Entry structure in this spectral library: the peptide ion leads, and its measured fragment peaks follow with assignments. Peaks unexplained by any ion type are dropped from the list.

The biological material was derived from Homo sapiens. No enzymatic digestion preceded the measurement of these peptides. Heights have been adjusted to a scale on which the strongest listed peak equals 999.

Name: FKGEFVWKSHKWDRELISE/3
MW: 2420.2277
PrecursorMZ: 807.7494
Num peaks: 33
173.129 144 internal IS-CO
186.124 154 internal KG
187.072 215 internal GE
201.124 138 internal IS
217.082 188 y2-H2O
225.099 235 internal SH
235.093 482 y2
259.143 153 b2-NH3
266.163 111 internal HK
276.172 374 b2
286.155 151 internal VW
315.182 296 b3-H2O
334.140 999 internal GEF
353.193 157 internal KSH
433.210 340 internal GEFV
462.232 140 b4
708.376 122 b6
746.407 507 y6
764.399 210 y12 2+
857.442 167 y13 2+
857.945 294 y13 2+ isotope
861.432 255 y7
906.980 142 y14 2+
980.505 146 y15 2+
981.009 198 b15 2+
1047.514 994 y8
1065.041 118 y17-NH3 2+
1073.545 545 y17 2+
1175.607 523 y9
1312.676 426 y10
1399.697 632 y11
1527.790 282 y12
1713.884 208 y13
Match confidence: confident, 99%

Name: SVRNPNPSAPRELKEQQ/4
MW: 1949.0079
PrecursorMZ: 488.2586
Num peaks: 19
147.076 305 y1
159.113 547 a2
187.108 125 b2
257.124 184 y2-H2O
258.108 238 y2-NH3
269.142 83 b5-NH3 2+
277.656 76 b5 2+
343.208 308 b3
412.230 104 internal SAPR
429.257 216 a4
440.220 90 b4-NH3
457.251 999 b4
482.248 180 internal RNPN
549.802 78 y9 2+
593.315 160 y10 2+
633.330 124 y11-NH3 2+
641.841 455 y11 2+
668.348 225 b6
1027.546 97 y8
Match confidence: confident, 99%